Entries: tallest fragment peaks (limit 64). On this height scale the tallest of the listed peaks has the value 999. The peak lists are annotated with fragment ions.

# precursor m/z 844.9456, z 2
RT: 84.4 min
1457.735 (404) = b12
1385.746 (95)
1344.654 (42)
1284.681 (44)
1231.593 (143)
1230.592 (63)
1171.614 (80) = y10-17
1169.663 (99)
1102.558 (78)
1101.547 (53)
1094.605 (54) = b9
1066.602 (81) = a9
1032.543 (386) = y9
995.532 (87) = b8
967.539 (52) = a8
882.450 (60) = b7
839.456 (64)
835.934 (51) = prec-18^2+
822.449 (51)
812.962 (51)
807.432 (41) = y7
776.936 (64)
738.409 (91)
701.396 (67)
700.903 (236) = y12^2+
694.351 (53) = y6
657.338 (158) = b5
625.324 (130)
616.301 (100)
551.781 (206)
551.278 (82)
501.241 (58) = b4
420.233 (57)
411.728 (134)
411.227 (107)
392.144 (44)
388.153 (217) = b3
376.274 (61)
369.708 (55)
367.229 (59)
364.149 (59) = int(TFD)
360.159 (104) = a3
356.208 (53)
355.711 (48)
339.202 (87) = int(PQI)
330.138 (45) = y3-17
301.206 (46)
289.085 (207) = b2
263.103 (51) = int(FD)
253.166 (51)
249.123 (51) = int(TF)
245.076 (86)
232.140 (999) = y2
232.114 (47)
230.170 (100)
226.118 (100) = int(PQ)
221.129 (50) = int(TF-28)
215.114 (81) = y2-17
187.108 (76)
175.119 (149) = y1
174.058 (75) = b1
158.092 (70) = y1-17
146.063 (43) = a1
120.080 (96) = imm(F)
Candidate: (ac)-MDVLRPQIVTFDGR, 0.99
Mods: acetylation on the N-terminus
Error: +3.0 ppm
Bond coverage: 10 of 13
Protein: Activating signal cointegrator 1 complex subunit 1 (Ascc1, Q9D8Z1)
Residues: 1-14

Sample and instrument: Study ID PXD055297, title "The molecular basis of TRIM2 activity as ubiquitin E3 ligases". The study's record names Homo sapiens and Mus musculus. Sample details: method: TMT isobaric labelling, high pH reversed-phase fractionation, nanoLC-MS/MS DDA; fraction: fraction 10. Proteolysis: trypsin. Peptides were fragmented with HCD.